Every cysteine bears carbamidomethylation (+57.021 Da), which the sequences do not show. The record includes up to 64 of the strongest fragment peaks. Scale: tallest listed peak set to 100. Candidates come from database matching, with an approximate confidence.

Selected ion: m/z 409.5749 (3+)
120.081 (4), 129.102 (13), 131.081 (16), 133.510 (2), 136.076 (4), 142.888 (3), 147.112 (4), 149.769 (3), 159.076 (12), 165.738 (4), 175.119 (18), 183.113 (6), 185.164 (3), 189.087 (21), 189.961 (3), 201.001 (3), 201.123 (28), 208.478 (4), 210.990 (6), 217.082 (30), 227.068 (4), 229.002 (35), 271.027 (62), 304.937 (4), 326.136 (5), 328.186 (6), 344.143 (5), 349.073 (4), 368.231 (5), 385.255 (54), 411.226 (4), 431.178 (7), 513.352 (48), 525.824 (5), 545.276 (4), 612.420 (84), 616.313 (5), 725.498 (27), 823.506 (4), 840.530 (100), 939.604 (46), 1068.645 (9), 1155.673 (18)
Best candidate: ASEVDIVKPLR (high)
Mods: none
Calculated monoisotopic mass: 1225.7030 Da
Precursor mass error: -0.1 ppm
From protein: Programmed cell death 6-interacting protein (LOC113493341, A0A7E5VFQ6)
Taxon: Trichoplusia ni
Neutral mass: 1225.703 Da
Fragment ions:
120.081 4 ?
129.102 13 ?
131.081 16 a2
133.510 2 ?
136.076 4 ?
142.888 3 ?
147.112 4 ?
149.769 3 ?
159.076 12 b2
165.738 4 ?
175.119 18 y1
183.113 6 ?
185.164 3 ?
189.087 21 int. SE-CO
189.961 3 ?
201.001 3 ?
201.123 28 ?
208.478 4 ?
210.990 6 ?
217.082 30 int. SE
227.068 4 ?
229.002 35 ?
271.027 62 ?
304.937 4 ?
326.136 5 int. EVD-H2O
328.186 6 int. VDI
344.143 5 int. EVD
349.073 4 ?
368.231 5 y3-NH3
385.255 54 y3
411.226 4 ?
431.178 7 int. SEVD
513.352 48 y4
525.824 5 y9-H2O^2
545.276 4 ?
612.420 84 y5
616.313 5 ?
725.498 27 y6
823.506 4 y7-NH3
840.530 100 y7
939.604 46 y8
1068.645 9 y9
1155.673 18 y10

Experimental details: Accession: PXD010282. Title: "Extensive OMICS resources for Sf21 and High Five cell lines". The study covers Spodoptera frugiperda and Trichoplusia ni. The sample: strain: High Five; material: cells; extract: tryptic peptides, high pH reversed-phase prefractionated; method: MaxQuant Andromeda peak list, HCD FTMS. The protease used was trypsin. Where isotope peaks gave a fragment's charge, it was converted to its singly charged m/z.